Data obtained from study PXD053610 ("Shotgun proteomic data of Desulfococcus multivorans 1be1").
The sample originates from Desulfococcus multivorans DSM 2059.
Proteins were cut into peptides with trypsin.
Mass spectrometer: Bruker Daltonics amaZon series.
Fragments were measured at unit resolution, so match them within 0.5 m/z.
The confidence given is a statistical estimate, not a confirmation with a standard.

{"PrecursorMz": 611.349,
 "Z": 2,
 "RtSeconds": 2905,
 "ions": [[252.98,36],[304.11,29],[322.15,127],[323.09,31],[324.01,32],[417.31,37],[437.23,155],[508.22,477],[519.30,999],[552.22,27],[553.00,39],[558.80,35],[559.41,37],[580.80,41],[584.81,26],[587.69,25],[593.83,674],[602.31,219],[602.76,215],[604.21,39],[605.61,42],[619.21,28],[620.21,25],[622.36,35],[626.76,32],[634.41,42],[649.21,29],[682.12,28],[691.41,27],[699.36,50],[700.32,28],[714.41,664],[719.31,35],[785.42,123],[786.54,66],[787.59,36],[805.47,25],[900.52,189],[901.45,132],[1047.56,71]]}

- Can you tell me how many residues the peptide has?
  11 residues long.

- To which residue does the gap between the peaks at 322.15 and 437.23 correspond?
  Gap 115.08: aspartate (D), residue mass 115.03.

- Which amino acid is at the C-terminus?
  R, that is, arginine.

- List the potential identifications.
  ALHDAPTVLER
Assignment confidence: 99%
Other candidates: none

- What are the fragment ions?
  322.15 [b3+], 417.31 [y3+], 437.23 [b4+], 508.22 [b5+], 519.30 [y9++], 602.31 [precursor-H2O++], 714.41 [y6+], 785.42 [y7+], 786.54 [y7+ iso1], 805.47 [b8+], 900.52 [y8+], 901.45 [y8+ iso1], 1047.56 [b10+]

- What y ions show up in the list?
  y3, y6, y7, y8 and y9.

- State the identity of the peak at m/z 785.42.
  The peak at m/z 785.42 is assigned to y7+, which represents the last 7 residues (APTVLER), charge 1+.

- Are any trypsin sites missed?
  Zero.

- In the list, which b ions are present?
  b3, b4, b5, b8 and b10.